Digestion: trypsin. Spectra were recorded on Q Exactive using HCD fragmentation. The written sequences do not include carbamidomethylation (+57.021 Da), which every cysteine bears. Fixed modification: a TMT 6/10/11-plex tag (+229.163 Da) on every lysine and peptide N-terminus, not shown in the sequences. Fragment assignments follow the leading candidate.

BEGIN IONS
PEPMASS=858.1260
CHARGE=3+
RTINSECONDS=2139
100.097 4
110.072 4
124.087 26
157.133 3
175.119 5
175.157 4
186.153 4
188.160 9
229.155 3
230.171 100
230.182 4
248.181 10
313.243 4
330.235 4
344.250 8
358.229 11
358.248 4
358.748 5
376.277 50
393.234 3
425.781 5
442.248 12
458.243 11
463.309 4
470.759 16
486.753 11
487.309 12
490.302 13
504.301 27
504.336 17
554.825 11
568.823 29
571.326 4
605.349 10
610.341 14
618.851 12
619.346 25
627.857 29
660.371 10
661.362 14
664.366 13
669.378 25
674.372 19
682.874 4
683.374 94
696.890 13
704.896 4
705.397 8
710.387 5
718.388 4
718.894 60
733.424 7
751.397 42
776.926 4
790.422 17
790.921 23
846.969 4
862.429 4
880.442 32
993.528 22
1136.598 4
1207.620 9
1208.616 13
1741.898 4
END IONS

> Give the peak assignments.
[(376.277, "y(1) +K"), (504.336, "y(2) +Q"), (664.366, "y(3) +C"), (751.397, "y(4) +S"), (880.442, "y(5) +E"), (993.528, "y(6) +L"), (1207.620, "y(8) +AE(+14.02)"), (358.229, "b(1) +Q"), (358.248, "b(2) 2+ +K"), (504.301, "b(4) 2+ +YE"), (568.823, "b(5) 2+ +E"), (619.346, "b(6) 2+ +T"), (683.374, "b(7) 2+ +Q"), (718.894, "b(8) 2+ +A"), (790.422, "b(9) 2+ +E(+14.02)"), (846.969, "b(10) 2+ +L"), (487.309, "y(2)-NH3"), (862.429, "y(5)-H2O"), (610.341, "b(6)-H2O 2+"), (674.372, "b(7)-H2O 2+"), (710.387, "b(8)-NH3 2+"), (330.235, "a(1)"), (230.171, "whole tag"), (790.921, "b(9) 2+ isotope"), (1208.616, "y(8) isotope")]

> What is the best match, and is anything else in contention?
QKYEETQAE(+14.02)LESCQK
Chance of being right: 0.90
Close rivals: none close

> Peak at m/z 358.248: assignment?
The peak at m/z 358.248 is b(2) 2+: the first 2 residues (QK), charge 2+.

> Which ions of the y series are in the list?
y1, y2, y3, y4, y5, y6 and y8.

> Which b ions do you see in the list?
b1, b2, b4, b5, b6, b7, b8, b9 and b10.

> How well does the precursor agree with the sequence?
+4.0 ppm, based on a calculated m/z of 858.1226.